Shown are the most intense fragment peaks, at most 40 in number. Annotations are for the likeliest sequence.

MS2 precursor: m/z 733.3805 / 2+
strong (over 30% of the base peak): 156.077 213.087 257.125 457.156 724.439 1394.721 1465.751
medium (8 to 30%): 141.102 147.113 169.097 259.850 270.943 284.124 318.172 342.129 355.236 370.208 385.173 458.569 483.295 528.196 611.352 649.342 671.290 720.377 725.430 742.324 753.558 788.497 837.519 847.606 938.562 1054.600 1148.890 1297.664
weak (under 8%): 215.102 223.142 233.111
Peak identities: 156.08 y(1) | 257.13 y(2) | 370.21 y(3) | 483.30 y(4) | 611.35 y(5) | 724.44 y(6) | 837.52 y(7) | 938.56 y(8) | 1297.66 y(11) | 649.34 y(11) 2+ | 1394.72 y(12) | 169.10 b(2) | 284.12 b(3) | 528.20 b(5) | 742.32 b(7) | 141.10 a(2) | 1465.75 parent | 213.09 PD internal | 342.13 PDE internal | 355.24 LIQ internal | 457.16 PDED internal | 671.29 PDEDTL internal
Candidate peptides:
- APDEDTLIQLLTH, 0.99
Modified residues: none
Mass error: +0.3 ppm
Matched intensity: 81%
Bond coverage: 11 of 12
Residues whose order the peaks leave open: E4-D5

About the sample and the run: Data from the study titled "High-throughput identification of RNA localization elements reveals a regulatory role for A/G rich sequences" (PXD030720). In terms of species, the sample is from Mus musculus. Experimental condition: material: RNA pull-down eluate from differentiated neuronal cell lysate; extract: desthiobiotinylated RNA affinity purification. The protease used was trypsin. Mass spectrometer used: Q Exactive HF. Note that fragments of known charge are reported as if singly charged.